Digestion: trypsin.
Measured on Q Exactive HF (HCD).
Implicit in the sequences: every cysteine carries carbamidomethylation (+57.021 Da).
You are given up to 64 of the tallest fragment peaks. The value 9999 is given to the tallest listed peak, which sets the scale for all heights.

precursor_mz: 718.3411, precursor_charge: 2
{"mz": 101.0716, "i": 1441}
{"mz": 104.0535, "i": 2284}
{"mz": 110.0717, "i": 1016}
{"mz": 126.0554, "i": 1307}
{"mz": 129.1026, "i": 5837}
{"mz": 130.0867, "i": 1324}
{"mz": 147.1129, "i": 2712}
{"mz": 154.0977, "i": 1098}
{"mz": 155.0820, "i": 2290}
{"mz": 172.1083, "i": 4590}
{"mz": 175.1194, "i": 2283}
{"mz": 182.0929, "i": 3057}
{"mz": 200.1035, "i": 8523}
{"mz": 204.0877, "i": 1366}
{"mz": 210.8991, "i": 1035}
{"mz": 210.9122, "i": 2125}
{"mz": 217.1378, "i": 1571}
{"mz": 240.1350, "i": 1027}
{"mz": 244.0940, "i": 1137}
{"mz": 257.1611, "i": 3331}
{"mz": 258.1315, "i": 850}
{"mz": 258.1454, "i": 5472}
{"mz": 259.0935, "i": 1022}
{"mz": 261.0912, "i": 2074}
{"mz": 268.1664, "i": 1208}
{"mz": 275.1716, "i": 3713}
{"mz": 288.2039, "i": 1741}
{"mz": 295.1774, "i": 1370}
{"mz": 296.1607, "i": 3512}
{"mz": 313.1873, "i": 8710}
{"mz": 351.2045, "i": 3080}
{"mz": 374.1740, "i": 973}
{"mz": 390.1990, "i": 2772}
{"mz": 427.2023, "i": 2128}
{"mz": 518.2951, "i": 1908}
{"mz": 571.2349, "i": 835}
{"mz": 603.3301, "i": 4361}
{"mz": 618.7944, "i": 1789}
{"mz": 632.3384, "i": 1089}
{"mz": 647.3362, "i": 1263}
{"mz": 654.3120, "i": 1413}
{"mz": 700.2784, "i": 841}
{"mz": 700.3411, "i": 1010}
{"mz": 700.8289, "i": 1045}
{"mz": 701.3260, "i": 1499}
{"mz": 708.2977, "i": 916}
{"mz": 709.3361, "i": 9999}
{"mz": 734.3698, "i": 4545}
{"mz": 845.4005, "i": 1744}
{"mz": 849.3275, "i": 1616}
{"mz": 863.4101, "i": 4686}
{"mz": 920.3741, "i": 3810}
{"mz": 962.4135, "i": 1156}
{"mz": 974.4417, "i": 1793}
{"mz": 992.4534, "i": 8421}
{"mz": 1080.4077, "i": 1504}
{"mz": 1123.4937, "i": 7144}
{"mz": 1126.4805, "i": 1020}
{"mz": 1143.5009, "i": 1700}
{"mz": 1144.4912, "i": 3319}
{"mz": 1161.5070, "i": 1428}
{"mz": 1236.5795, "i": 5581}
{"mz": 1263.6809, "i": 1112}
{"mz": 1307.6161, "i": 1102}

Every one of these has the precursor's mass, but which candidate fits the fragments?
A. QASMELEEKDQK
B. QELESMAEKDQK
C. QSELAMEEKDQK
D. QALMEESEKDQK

D; QALMEESEKDQK. Ion types: b and y; matched: 11 for A, 8 for B, 8 for C and 16 for D.

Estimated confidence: 0.99
Fragment annotation: 101.07: a1, 104.05: immonium M, 129.10: y1-H2O, 130.09: y1-NH3, 147.11: y1, 172.11: a2, 182.09: b2-H2O, 200.10: b2, 244.09: internal DQ, 257.16: y2-H2O, 258.15: y2-NH3, 259.09: internal EE, 261.09: internal ME, 275.17: y2, 295.18: b3-H2O, 296.16: b3-NH3, 313.19: b3, 374.17: internal LME, 390.20: y3, 427.20: b4-NH3, 518.30: y4, 618.79: y10^2+, 647.34: y5, 654.31: y11^2+, 709.34: p-H2O^2+, 734.37: y6, 845.40: y7-H2O, 863.41: y7, 974.44: y8-H2O, 992.45: y8, 1123.49: y9, 1143.50: b10-H2O, 1144.49: b10-NH3, 1161.51: b10, 1236.58: y10, 1307.62: y11